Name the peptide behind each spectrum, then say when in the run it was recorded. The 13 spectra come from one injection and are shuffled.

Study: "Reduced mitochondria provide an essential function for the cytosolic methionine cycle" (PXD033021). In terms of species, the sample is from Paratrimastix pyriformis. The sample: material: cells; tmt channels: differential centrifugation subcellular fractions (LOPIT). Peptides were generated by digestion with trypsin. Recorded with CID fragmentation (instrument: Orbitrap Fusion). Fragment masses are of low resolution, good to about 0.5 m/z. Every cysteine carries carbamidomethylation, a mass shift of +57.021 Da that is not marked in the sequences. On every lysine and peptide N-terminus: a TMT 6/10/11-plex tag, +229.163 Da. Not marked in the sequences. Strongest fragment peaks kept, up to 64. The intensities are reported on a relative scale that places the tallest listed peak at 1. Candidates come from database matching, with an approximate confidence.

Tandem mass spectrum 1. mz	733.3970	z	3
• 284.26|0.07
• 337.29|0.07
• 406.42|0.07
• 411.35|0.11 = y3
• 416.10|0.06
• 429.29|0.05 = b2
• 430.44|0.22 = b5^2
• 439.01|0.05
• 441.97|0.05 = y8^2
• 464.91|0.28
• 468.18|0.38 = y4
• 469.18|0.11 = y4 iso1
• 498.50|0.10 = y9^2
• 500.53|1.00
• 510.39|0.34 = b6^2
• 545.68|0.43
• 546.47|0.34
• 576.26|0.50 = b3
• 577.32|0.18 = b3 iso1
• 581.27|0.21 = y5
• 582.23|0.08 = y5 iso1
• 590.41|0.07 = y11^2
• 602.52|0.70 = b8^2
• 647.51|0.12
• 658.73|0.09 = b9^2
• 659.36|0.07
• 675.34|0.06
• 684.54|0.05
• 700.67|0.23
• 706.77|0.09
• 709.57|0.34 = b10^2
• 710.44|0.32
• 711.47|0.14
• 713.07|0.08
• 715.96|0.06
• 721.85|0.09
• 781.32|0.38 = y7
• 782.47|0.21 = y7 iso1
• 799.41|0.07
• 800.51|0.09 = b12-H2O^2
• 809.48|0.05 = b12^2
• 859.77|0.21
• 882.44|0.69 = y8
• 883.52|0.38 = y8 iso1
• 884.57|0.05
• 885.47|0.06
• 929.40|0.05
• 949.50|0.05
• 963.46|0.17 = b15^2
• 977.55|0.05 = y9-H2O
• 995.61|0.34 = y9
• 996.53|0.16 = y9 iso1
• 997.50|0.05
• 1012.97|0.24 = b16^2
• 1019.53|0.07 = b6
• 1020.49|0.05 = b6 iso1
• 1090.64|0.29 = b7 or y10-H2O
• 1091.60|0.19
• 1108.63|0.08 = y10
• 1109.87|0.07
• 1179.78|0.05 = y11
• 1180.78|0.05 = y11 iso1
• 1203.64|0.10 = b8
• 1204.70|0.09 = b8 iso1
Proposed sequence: QAFPWCALLTAELGHVR (0.99)
Recorded at 145.4 min

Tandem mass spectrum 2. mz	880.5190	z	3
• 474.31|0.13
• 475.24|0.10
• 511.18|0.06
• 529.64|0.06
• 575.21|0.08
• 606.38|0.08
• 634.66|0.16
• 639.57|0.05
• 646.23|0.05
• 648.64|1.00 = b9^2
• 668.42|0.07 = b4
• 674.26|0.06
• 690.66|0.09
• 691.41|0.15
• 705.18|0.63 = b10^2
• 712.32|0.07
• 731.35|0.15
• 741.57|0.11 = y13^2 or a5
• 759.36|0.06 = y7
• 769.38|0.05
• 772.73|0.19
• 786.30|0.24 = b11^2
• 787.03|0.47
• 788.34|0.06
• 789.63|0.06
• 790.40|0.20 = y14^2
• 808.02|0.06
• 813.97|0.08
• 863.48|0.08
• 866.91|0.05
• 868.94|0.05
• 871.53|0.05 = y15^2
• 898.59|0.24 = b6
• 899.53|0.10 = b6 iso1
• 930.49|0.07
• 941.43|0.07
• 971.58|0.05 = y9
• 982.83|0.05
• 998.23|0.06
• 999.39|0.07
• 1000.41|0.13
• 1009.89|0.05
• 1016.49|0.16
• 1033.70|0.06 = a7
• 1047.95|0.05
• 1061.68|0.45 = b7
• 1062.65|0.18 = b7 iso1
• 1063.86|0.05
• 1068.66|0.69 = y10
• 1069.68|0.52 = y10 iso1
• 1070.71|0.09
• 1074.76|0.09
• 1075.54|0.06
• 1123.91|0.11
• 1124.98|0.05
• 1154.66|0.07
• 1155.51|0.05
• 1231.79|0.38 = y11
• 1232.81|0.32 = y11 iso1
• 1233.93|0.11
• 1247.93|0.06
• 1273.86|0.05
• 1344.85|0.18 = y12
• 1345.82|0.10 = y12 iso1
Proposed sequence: LLVLTEYPHLYPVLLETGALR (0.99)
Recorded at 160.3 min

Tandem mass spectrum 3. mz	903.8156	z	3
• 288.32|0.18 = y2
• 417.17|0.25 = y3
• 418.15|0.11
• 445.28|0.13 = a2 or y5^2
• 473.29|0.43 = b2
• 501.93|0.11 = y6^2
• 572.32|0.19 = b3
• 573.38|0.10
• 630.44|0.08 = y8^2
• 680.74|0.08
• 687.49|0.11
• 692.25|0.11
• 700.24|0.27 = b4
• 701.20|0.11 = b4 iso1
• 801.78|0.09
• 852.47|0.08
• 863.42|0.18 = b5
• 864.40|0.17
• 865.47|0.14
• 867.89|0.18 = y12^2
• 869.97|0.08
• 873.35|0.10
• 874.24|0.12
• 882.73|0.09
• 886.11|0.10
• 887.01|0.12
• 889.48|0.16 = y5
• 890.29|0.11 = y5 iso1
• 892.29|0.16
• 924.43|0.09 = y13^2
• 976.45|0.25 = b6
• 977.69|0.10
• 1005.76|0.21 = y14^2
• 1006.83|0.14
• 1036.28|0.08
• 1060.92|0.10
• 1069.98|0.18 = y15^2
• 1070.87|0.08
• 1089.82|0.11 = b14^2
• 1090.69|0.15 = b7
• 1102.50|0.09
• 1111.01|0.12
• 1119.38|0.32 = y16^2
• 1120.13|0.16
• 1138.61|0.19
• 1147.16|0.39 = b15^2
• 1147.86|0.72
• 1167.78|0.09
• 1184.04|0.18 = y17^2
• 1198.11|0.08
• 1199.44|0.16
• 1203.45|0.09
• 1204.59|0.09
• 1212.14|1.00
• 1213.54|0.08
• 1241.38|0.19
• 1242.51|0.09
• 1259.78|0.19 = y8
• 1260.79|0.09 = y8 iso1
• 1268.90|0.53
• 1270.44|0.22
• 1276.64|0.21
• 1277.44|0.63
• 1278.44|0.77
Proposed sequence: NEVQYINSCIQEIKDELR (0.99)
Recorded at 146.1 min

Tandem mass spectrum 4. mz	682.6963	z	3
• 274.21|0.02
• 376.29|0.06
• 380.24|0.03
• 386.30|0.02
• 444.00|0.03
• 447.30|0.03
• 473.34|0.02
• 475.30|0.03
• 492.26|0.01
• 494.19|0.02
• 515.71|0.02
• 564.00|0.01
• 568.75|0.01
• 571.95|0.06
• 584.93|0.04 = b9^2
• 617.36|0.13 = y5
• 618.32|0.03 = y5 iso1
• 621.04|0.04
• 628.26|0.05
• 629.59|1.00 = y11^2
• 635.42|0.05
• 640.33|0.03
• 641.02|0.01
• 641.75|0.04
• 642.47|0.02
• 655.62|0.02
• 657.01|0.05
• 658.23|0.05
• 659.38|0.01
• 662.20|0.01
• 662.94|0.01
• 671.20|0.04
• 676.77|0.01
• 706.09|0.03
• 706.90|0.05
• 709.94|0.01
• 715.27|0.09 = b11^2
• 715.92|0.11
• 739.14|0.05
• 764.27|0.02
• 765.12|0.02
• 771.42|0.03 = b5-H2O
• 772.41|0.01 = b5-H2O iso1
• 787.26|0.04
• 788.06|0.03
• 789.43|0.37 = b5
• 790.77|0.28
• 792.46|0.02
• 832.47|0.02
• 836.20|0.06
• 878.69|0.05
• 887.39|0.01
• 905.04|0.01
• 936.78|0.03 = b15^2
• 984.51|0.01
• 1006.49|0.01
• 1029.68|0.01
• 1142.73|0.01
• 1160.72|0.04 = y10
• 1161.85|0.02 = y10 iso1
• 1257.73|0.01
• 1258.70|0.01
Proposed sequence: TIITMPPGQNFPMDVR (0.99)
Recorded at 128.6 min

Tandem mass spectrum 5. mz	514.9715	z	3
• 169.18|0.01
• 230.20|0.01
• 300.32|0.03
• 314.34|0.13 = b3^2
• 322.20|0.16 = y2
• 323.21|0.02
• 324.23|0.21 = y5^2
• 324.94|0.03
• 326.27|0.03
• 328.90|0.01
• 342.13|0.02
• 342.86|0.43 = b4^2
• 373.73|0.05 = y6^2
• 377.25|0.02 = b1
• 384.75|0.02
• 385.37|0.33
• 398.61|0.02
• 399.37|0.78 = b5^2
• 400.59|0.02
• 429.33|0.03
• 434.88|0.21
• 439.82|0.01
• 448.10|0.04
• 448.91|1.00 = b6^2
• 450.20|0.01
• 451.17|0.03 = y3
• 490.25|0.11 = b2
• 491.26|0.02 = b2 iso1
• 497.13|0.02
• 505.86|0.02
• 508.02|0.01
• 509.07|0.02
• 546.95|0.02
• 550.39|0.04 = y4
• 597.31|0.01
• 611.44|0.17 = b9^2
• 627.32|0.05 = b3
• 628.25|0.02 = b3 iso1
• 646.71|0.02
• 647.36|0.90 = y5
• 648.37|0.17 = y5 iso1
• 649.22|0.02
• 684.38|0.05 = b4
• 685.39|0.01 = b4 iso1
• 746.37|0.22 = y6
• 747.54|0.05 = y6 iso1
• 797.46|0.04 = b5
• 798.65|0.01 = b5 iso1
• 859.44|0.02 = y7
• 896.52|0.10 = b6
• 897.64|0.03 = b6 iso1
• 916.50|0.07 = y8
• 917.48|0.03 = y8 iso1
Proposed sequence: FLHGIVPVEFR (0.99)
Recorded at 114.8 min

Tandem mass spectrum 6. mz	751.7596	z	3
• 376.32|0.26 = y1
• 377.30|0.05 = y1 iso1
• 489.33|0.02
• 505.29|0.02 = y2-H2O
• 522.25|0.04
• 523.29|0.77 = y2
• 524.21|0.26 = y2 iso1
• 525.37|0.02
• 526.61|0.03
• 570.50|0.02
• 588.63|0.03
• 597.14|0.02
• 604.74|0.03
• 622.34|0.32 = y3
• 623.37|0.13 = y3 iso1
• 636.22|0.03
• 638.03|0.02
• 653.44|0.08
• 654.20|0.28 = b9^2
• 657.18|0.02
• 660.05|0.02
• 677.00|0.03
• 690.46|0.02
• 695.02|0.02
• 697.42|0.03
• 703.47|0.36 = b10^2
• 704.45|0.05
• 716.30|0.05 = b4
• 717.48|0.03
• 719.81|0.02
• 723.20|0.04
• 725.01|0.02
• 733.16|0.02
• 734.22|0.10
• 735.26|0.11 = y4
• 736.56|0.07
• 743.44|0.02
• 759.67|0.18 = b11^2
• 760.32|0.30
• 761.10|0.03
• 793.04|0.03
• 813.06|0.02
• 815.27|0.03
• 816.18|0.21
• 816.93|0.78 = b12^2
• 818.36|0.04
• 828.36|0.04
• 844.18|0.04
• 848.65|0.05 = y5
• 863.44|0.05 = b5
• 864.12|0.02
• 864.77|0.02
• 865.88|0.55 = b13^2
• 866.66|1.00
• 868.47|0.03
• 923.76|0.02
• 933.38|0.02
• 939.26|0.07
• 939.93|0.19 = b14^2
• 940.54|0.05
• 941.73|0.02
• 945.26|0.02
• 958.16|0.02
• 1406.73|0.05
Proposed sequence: EIDEFPTNMVLLVFK (0.99)
Recorded at 179.2 min

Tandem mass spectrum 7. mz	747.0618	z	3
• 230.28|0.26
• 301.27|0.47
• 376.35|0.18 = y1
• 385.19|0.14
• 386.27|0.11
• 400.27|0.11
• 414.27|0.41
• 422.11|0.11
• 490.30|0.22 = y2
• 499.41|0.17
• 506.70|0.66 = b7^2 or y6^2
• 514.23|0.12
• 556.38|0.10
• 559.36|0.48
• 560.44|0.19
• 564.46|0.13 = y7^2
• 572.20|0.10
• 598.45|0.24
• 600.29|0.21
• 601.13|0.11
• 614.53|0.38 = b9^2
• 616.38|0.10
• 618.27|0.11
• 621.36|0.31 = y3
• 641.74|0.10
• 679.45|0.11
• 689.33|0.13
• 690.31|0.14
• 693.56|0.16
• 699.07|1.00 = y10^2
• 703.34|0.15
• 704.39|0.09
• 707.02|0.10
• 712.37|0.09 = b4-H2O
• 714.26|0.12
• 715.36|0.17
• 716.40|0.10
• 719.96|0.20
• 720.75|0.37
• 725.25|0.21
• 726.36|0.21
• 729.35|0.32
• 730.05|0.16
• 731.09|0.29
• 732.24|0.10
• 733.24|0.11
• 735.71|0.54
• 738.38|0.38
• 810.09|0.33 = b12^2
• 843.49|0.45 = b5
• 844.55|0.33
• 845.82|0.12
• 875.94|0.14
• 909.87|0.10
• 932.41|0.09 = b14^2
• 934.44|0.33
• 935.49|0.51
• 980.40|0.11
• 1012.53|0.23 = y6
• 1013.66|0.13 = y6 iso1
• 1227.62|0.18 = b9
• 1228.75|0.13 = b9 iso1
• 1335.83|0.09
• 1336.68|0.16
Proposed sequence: SHLYIPATDPYMMNK (0.99)
Recorded at 102.5 min

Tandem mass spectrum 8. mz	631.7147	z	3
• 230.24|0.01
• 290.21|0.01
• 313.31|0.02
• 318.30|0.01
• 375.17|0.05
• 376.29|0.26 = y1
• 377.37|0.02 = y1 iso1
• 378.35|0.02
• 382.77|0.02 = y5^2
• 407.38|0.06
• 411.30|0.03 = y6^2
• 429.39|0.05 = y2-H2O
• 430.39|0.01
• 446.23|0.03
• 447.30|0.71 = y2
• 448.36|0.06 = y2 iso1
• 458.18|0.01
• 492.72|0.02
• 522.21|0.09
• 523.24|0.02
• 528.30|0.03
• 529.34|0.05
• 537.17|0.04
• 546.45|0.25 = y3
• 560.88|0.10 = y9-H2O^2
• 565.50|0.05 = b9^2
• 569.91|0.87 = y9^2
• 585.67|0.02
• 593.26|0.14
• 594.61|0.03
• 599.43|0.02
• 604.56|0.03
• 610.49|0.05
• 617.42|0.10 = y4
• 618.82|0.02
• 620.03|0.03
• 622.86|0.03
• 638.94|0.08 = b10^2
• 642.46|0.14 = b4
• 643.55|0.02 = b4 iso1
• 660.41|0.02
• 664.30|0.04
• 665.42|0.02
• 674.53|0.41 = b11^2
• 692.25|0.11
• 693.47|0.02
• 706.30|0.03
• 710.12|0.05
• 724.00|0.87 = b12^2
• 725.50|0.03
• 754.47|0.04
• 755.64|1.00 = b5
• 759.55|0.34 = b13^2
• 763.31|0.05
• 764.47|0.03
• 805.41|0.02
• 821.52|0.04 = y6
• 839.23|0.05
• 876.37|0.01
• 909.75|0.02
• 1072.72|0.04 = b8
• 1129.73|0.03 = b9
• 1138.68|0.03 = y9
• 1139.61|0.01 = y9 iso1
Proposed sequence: SLVIIPGYGM[+15.9949]AVAK (0.99)
Recorded at 122.6 min

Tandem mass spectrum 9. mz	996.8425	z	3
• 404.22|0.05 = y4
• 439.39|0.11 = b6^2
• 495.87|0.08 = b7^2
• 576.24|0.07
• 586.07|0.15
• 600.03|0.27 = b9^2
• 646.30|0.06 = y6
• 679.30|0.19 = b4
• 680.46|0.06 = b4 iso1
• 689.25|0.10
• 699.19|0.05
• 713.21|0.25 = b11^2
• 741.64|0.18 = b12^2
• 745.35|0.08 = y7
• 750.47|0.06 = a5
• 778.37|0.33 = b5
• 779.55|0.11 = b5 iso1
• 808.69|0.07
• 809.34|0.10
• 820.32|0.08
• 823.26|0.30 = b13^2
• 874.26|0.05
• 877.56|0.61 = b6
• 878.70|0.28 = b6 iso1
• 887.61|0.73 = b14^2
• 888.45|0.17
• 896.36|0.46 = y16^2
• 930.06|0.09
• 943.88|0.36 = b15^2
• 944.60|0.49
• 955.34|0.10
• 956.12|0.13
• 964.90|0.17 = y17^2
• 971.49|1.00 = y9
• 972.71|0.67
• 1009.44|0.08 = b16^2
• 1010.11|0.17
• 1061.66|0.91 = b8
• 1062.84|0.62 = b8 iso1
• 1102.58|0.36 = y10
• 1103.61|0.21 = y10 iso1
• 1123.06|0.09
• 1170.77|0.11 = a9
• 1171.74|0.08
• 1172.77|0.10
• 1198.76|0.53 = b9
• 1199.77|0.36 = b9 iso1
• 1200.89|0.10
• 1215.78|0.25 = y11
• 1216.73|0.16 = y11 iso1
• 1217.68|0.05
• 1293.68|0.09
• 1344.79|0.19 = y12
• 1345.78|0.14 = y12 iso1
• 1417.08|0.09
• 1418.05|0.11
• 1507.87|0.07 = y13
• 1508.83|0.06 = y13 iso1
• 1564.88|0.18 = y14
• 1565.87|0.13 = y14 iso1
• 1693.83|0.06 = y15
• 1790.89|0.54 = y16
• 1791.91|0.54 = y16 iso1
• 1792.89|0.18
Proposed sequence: FGMNVVLAHPEGYELMPEVIETAGR (0.99)
Recorded at 145.1 min

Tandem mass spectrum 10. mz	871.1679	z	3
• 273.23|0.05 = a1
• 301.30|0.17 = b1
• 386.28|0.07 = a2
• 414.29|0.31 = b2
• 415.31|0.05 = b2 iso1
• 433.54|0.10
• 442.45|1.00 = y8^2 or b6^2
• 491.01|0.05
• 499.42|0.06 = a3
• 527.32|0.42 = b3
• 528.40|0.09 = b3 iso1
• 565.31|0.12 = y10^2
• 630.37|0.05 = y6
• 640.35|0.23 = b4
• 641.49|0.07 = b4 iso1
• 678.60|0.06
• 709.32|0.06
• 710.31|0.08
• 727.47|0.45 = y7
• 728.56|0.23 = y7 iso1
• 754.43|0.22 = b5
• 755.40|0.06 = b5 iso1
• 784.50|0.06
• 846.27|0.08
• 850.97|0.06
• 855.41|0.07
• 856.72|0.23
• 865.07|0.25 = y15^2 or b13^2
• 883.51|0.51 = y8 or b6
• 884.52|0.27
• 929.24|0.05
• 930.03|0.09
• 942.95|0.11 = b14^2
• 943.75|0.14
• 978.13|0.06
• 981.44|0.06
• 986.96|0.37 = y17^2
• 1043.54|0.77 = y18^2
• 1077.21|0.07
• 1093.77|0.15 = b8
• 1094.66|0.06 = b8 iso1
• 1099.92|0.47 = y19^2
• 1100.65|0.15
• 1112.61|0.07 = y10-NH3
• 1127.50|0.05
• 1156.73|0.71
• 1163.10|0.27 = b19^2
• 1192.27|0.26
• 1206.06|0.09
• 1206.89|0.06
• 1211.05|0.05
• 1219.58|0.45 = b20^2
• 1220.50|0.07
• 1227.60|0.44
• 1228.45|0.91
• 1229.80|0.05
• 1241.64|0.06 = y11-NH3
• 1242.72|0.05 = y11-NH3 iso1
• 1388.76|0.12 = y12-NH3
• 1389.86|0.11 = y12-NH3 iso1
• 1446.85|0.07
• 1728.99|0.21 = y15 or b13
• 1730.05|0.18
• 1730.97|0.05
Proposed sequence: ALIINEPLIFEMDRPGLTALR (0.99)
Recorded at 148.4 min

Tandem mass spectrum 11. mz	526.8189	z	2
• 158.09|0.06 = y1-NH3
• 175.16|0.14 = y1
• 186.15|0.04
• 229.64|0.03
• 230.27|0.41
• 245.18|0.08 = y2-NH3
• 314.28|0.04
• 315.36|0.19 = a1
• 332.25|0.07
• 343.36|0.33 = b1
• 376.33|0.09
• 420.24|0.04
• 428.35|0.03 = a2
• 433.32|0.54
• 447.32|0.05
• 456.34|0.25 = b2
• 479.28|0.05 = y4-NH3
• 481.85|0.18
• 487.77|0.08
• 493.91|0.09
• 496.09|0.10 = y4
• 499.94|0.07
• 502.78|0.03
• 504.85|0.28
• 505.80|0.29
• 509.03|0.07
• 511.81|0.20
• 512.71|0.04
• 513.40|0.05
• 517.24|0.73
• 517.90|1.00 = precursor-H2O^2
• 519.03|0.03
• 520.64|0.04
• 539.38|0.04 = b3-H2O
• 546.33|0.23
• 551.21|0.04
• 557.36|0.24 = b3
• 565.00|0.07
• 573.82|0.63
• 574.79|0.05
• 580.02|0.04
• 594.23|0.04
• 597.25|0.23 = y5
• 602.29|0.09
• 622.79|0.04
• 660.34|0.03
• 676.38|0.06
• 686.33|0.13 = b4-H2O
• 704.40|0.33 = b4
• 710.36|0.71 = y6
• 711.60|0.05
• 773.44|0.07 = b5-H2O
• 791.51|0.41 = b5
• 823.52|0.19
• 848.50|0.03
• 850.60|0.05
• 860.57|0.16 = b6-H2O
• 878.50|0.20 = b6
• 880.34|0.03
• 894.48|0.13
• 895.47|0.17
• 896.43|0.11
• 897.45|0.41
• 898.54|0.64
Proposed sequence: ILTFSSR (0.99)
Recorded at 90.3 min

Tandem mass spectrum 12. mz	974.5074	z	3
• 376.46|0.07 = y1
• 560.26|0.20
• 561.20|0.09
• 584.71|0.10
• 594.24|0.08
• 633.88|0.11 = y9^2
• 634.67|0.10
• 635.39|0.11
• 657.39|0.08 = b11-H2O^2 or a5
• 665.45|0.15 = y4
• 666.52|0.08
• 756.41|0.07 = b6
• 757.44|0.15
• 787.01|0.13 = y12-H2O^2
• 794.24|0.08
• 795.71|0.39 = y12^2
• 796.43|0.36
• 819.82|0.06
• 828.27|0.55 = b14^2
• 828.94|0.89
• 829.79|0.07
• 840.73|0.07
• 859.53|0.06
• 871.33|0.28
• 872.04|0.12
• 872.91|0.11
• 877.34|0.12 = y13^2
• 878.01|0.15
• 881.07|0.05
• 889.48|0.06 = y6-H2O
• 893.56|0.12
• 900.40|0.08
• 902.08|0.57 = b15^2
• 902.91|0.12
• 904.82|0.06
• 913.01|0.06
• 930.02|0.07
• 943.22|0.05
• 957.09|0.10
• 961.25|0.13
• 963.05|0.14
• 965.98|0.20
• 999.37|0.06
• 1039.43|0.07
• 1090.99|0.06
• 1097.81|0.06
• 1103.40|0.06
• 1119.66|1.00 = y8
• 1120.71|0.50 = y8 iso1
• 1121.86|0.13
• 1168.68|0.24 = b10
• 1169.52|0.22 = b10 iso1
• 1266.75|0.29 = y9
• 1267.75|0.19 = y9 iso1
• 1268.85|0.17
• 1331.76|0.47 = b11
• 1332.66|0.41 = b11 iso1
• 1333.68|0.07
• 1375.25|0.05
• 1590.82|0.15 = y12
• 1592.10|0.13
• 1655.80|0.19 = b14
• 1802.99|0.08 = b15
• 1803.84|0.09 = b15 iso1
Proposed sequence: AAEALADPAEYPNLFPDLEAAM[+15.9949]K (0.99)
Recorded at 151.7 min

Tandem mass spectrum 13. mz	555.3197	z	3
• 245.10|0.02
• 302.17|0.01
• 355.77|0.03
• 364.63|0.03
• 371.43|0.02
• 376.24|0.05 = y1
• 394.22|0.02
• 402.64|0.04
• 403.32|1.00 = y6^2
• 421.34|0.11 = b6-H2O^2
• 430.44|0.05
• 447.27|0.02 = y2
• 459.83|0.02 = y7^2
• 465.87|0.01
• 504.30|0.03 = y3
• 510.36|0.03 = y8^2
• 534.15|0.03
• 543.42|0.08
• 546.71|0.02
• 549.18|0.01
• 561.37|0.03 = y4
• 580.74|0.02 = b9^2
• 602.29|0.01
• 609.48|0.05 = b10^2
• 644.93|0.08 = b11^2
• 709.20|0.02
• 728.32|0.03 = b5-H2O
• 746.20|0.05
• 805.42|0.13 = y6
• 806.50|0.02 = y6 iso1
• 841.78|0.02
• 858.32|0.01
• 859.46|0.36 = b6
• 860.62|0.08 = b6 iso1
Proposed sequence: NSLTTLPM[+15.9949]GGAK (0.99)
Recorded at 80.1 min